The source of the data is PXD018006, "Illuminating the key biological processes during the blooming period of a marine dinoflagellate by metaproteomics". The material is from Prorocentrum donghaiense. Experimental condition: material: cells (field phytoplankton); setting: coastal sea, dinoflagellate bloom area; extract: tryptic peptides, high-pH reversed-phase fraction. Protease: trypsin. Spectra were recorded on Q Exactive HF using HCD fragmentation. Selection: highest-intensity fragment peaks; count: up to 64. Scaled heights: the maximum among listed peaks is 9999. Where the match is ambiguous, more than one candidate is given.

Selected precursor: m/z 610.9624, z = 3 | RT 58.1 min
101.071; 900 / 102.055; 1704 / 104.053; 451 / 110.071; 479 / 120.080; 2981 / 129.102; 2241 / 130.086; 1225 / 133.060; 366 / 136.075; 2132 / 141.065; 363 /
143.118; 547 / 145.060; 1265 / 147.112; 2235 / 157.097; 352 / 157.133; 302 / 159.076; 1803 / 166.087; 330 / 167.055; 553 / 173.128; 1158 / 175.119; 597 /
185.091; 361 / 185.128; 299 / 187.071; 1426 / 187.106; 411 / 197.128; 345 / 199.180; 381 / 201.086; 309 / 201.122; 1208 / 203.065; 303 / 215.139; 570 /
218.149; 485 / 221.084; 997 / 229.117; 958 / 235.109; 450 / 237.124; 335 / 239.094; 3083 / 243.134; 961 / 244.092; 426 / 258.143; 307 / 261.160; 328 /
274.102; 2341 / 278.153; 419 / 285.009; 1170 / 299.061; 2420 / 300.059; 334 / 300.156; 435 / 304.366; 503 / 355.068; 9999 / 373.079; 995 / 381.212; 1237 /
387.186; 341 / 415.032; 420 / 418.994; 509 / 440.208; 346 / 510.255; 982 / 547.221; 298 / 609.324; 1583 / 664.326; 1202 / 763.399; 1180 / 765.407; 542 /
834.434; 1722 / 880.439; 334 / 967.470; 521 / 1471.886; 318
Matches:
* AGTYGDVSLSDGVVEYAK, fairly high, 90%
Mods: none; Molecular formula: C80H123N19O30; Monoisotopic mass: 1829.8683 Da; Error: -1.6 ppm; Intensity explained: 26%; Backbone bonds with an ion: 8 of 17; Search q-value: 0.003; Order not fixed by the main ion series: A1-L9, G12-V13
Interpreted peaks:
101.071; 900 = a2 / 102.055; 1704 = E immonium / 104.053; 451 = none / 110.071; 479 = none / 120.080; 2981 = none / 129.102; 2241 = y1-H2O / 130.086; 1225 = y1-NH3 / 133.060; 366 = none / 136.075; 2132 = Y immonium / 141.065; 363 = none /
143.118; 547 = none / 145.060; 1265 = none / 147.112; 2235 = y1 / 157.097; 352 = none / 157.133; 302 = none / 159.076; 1803 = none / 166.087; 330 = none / 167.055; 553 = none / 173.128; 1158 = none / 175.119; 597 = none /
185.091; 361 = none / 185.128; 299 = none / 187.071; 1426 = none / 187.106; 411 = none / 197.128; 345 = none / 199.180; 381 = none / 201.086; 309 = none / 201.122; 1208 = y2-NH3 / 203.065; 303 = none / 215.139; 570 = none /
218.149; 485 = y2 / 221.084; 997 = none / 229.117; 958 = none / 235.109; 450 = none / 237.124; 335 = none / 239.094; 3083 = none / 243.134; 961 = none / 244.092; 426 = none / 258.143; 307 = none / 261.160; 328 = none /
274.102; 2341 = none / 278.153; 419 = none / 285.009; 1170 = none / 299.061; 2420 = none / 300.059; 334 = none / 300.156; 435 = none / 304.366; 503 = none / 355.068; 9999 = none / 373.079; 995 = none / 381.212; 1237 = y3 /
387.186; 341 = none / 415.032; 420 = none / 418.994; 509 = none / 440.208; 346 = none / 510.255; 982 = y4 / 547.221; 298 = none / 609.324; 1583 = y5 / 664.326; 1202 = none / 763.399; 1180 = none / 765.407; 542 = y7 /
834.434; 1722 = none / 880.439; 334 = y8 / 967.470; 521 = y9 / 1471.886; 318 = none